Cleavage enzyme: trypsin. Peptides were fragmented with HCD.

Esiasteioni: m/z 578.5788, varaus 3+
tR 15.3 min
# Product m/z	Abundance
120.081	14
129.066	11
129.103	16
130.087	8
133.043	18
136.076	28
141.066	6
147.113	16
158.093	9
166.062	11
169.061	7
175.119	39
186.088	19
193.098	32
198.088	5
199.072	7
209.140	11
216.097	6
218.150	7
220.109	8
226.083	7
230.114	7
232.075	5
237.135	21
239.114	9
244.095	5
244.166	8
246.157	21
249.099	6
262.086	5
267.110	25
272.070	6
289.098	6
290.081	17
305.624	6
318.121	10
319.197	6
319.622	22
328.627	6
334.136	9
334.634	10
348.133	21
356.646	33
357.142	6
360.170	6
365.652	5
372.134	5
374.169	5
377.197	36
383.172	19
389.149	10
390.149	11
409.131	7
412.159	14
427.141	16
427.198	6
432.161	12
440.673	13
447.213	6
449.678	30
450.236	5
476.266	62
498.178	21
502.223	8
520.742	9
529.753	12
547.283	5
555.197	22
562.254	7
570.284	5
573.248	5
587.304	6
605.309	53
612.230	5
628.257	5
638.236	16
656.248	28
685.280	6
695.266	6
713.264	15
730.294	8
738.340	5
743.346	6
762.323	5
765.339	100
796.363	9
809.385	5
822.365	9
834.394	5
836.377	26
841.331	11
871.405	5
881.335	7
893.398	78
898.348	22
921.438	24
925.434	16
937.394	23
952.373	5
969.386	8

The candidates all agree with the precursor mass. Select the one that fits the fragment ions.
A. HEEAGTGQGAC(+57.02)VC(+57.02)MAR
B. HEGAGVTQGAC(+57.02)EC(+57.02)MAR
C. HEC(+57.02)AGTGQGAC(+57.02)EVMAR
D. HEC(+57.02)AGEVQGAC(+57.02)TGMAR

HEC(+57.02)AGTGQGAC(+57.02)EVMAR, choice C. Per candidate, the matched b and y ions number 4 for A, 5 for B, 21 for C and 7 for D.

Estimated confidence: 99%
Explained peaks: 765.34 is y6, 893.40 is y8, 476.27 is y4, 605.31 is y5, 175.12 is y1, 377.20 is y3, 449.68 is b9++, 656.25 is b6, 836.38 is y7, 267.11 is b2, 319.62 is b6-H2O++, 555.20 is b5, 898.35 is b9, 348.13 is b7-H2O++, 246.16 is y2, 498.18 is b4, 186.09 is int. GQ, 383.17 is y6++, 133.04 is immonium C(cam), 290.08 is int. EC(+57.02), 638.24 is b6-H2O, 427.14 is b3, 713.26 is b7, 412.16 is b8-H2O++, 440.67 is b9-H2O++, 129.07 is int. AG, 841.33 is b8, 389.15 is int. C(+57.02)EV, 158.09 is y1-NH3, 239.11 is a2, 969.39 is b10, 502.22 is y9-H2O++, 230.11 is int. AGT, 409.13 is b3-H2O, 357.14 is b7++, 272.07 is int. EC(+57.02)-H2O, 360.17 is y3-NH3, 216.10 is int. GTG, 289.10 is int. C(+57.02)AG, 328.63 is b6++, 249.10 is b2-H2O, 587.30 is y5-H2O, 374.17 is y6-H2O++, 262.09 is int. EC(+57.02)-CO, 232.08 is int. C(+57.02)A, 198.09 is int. GTG-H2O, 628.26 is a6